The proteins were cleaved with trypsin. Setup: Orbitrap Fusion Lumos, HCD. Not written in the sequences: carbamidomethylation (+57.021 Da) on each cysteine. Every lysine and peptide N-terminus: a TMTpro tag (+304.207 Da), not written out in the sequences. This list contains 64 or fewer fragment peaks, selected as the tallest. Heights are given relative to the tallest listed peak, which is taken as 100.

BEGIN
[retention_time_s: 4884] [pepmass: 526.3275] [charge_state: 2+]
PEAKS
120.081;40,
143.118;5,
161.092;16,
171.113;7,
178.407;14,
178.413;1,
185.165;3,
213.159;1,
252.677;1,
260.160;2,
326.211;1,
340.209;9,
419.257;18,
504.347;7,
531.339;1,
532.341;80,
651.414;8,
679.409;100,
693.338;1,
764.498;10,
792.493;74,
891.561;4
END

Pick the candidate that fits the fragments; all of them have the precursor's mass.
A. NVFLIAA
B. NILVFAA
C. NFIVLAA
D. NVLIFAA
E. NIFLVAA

E, i.e. NIFLVAA. Matched fragment ions of the b and y series: 3 for A, 4 for B, 4 for C, 3 for D and 7 for E.

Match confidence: probable
Other possibilities: NLFLVAA, outside chance
Labelled peaks, taking the likeliest candidate: 120.081 immonium F, 143.118 VA-CO internal, 161.092 y2, 171.113 VA internal, 185.165 LV-CO internal, 213.159 LV internal, 260.160 y3, 419.257 b1, 504.347 a2, 532.341 b2, 651.414 a3, 679.409 b3, 764.498 a4, 792.493 b4, 891.561 b5